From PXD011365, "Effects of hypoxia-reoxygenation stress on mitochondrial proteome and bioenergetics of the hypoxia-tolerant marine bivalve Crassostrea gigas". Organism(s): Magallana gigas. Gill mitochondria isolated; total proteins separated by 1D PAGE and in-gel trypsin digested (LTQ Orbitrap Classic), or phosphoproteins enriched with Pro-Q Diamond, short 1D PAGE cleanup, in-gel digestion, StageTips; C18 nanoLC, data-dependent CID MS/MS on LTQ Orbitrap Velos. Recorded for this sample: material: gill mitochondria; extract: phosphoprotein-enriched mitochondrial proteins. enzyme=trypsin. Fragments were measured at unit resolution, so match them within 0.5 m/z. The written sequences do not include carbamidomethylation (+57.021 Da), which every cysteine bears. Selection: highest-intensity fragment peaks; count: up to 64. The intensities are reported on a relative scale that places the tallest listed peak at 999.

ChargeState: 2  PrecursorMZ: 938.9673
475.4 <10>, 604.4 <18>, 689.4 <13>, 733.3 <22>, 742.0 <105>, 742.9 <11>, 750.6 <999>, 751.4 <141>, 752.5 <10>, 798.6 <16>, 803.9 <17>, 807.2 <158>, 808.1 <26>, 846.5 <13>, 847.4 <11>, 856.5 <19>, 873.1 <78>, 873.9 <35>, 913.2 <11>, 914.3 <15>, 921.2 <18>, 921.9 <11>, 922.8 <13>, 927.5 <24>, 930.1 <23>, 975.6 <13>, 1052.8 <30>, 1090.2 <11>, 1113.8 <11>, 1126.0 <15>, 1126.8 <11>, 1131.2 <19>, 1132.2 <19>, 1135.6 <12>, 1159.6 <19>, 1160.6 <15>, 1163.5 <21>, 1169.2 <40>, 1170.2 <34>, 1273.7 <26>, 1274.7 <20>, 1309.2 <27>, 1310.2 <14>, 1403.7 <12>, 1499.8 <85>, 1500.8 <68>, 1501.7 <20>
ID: TYIPENGQQLEESIQK (confidence 99%)
PTMs: none
Calculated monoisotopic mass: 1875.9214 Da
Share of listed intensity explained: 58%
Backbone bonds with an ion: 4 of 15
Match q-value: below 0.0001
Precursor neutral mass: 1875.920 Da
Stretches of unproven order: T1-Y2, P4-Q9, E11-K16
What each peak is: {"y_13^2+": 750.6, "y_14^2+": 807.2, "y_13": 1499.8, "y_13 13C": 1500.8, "precursor-H2O^2+": 930.1, "y_6": 733.3, "y_7": 846.5}